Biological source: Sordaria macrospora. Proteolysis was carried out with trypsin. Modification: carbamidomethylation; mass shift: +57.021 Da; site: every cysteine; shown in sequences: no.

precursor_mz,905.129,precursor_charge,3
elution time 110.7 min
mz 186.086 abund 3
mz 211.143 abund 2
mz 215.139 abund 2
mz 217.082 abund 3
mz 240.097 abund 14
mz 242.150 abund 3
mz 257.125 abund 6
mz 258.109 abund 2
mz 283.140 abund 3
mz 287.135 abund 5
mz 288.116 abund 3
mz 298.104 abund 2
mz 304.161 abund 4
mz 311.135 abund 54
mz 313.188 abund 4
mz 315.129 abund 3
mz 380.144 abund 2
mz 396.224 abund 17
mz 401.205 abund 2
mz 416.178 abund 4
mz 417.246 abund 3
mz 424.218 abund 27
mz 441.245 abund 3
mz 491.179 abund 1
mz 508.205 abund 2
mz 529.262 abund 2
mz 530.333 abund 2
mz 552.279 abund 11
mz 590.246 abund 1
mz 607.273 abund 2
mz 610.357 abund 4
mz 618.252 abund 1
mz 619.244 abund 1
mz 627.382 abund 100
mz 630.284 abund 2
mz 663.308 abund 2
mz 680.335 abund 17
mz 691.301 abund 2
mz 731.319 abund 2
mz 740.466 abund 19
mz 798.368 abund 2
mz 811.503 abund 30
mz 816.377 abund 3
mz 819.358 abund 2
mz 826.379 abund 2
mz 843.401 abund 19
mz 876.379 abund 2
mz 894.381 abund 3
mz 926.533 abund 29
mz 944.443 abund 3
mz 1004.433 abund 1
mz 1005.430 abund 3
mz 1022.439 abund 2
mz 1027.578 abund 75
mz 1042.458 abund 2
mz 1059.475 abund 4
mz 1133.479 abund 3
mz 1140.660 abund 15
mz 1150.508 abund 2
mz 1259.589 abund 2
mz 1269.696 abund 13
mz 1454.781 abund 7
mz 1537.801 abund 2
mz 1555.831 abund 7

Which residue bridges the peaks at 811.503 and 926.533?
Gap 115.030: aspartate (D), residue mass 115.027.

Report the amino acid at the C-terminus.
R, arginine.

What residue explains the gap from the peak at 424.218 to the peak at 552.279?
The gap comes to 128.061. The residue that fits is glutamine (Q), residue mass 128.059.

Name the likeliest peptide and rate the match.
* [Gln->pyro-Glu]-QQALQQYTDVTGQEITDAIPLLER: confident

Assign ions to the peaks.
mz,ion
186.086,GQ internal
211.143,IP internal
215.139,IT internal
217.082,TD internal
240.097,b2+
242.150,LQ internal
257.125,QQ internal
258.109,QE internal
283.140,a3+
287.135,y2-NH3+
288.116,TDA internal
304.161,y2+
311.135,b3+
313.188,QAL internal
315.129,GQE internal
380.144,YTD internal
396.224,a4+
401.205,ITDA internal
416.178,TGQE internal
417.246,y3+
424.218,b4+
441.245,QALQ internal
508.205,QYTD internal
530.333,y4+
552.279,b5+
610.357,y5-NH3+
627.382,y5+
663.308,b6-NH3+
680.335,b6+
740.466,y6+
811.503,y7+
826.379,b7-NH3+
843.401,b7+
926.533,y8+
944.443,b8+
1027.578,y9+
1059.475,b9+
1140.660,y10+
1259.589,b11+
1269.696,y11+
1454.781,y13+
1555.831,y14+

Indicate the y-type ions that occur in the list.
y2, y3, y4, y5, y6, y7, y8, y9, y10, y11, y13 and y14.

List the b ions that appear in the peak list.
b2, b3, b4, b5, b6, b7, b8, b9 and b11.

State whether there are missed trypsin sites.
It has none.

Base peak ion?
The signal at m/z 627.382 corresponds to y5+, namely the last 5 residues (PLLER), charge 1+.